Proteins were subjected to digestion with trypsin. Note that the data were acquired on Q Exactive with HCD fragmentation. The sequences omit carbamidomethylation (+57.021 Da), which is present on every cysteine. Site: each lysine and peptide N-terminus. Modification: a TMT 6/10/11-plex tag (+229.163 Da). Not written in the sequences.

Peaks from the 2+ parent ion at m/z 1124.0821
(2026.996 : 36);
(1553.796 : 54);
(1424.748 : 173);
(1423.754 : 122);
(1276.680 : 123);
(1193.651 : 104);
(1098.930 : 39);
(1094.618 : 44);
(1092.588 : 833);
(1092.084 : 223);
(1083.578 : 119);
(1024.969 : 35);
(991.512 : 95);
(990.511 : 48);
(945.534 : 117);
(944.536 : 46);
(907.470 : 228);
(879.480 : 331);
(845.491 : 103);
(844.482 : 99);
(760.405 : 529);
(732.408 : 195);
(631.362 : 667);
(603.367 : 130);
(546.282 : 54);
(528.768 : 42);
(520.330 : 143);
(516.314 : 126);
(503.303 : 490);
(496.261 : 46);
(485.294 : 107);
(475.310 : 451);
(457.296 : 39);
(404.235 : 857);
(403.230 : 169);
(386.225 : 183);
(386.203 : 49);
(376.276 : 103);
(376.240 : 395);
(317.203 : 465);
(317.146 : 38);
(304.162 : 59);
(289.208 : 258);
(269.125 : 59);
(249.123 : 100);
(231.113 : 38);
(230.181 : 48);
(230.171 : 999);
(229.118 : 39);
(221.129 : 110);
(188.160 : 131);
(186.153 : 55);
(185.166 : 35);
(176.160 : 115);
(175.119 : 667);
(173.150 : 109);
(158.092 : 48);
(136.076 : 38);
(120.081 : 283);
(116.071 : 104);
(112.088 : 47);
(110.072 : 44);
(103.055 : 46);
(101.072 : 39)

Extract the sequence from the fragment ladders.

The precursor sits at m/z 1124.0821 with charge 2+, so the neutral mass is 2246.150 Da.

The y ions, taken from the C-terminus, build up from water plus a proton (19.018):
y1 175.119: +156.101 = R
y2 304.162: +129.043 = E
y3 403.230: +99.068 = V
y4 516.314: +113.084 = L/I
y(n) 844.482: +328.168 = an open gap
y(n) 945.534: +101.052 = T
y(n) 1193.651: +248.117 = possibly F + T
MH+ minus the last y ion: 1053.51 = an open gap

The b ladder begins at 1.007 (a proton) and is read from the N-terminus:
b1 317.203: +316.196 = S with the terminal +229.16
b2 404.235: +87.032 = S
b3 503.303: +99.068 = V
b4 631.362: +128.059 = Q
b5 760.405: +129.043 = E
b6 907.470: +147.065 = F

Joining the ladders at b 907.470 and y 1193.651: 147.04 = M(+15.99)

These singly charged ions give only part of the sequence: SSVQEFM(ox)[248.117 Da]T[328.168 Da]LVER. Read L as L or I.

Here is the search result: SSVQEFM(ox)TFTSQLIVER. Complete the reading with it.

248.117: TF, 248.116 by calculation
328.168: SQL, 328.175 by calculation
Whole peptide: calculated 2246.146 Da, measured 2246.150.

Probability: 99%
Peak identities:
* 230.171 = cleaved tag
* 404.235 = b2
* 175.119 = y1
* 631.362 = b4
* 760.405 = b5
* 503.303 = b3
* 317.203 = b1
* 475.310 = a3
* 376.240 = a2
* 879.480 = a6
* 120.081 = imm. F
* 289.208 = a1
* 907.470 = b6
* 1092.084 = p-CH4SO++
* 732.408 = a5
* 386.225 = b2-H2O
* 1424.748 = y12-CH4SO isotope
* 403.230 = y3
* 603.367 = a4
* 516.314 = y4
* 1423.754 = y12-CH4SO
* 945.534 = y8
* 221.129 = internal-TF-CO
* 485.294 = b3-H2O
* 1193.651 = y10
* 845.491 = y7 isotope
* 249.123 = internal-TF
* 844.482 = y7
* 304.162 = y2
* 386.203 = y3-NH3
* 990.511 = b7-CH4SO
* 158.092 = y1-NH3
* 112.088 = imm. R-NH3
* 101.072 = imm. Q
* 229.118 = internal-VE
* 231.113 = internal-TF-H2O
* 317.146 = internal-TSQ